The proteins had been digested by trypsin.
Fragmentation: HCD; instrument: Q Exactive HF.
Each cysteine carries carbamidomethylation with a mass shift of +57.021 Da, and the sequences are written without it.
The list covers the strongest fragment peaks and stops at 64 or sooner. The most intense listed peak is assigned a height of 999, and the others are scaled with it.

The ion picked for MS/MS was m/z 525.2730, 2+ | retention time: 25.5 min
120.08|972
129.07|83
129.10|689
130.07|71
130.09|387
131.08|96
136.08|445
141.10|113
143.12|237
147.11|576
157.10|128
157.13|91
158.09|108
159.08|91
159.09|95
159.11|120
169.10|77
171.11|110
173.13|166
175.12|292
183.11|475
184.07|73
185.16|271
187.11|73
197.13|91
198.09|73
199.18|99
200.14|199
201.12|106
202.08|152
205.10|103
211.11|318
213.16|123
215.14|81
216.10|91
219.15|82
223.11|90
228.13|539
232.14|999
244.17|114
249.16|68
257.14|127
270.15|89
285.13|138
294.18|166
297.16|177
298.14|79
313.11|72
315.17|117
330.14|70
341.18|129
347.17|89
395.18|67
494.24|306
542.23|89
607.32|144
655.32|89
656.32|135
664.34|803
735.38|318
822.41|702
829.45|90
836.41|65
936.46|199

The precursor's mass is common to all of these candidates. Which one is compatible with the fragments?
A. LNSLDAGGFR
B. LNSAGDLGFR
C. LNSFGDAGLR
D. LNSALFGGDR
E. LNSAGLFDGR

Chosen: E (LNSAGLFDGR).

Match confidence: 99%
Identified fragments: 232.14 y(2), 120.08 F immonium, 664.34 y(6), 822.41 y(8), 228.13 b(2), 735.38 y(7), 211.11 b(2)-NH3, 494.24 y(4), 175.12 y(1), 143.12 internal GL-CO, 936.46 y(9), 200.14 a(2), 297.16 b(3)-H2O, 202.08 internal NS, 607.32 y(5), 315.17 b(3), 171.11 internal GL, 158.09 y(1)-NH3, 131.08 internal SA-CO, 159.08 internal SA, 216.10 internal SAG, 347.17 y(3), 129.07 internal AG, 298.14 b(3)-NH3, 184.07 internal NS-H2O, 198.09 internal SAG-H2O, 330.14 y(3)-NH3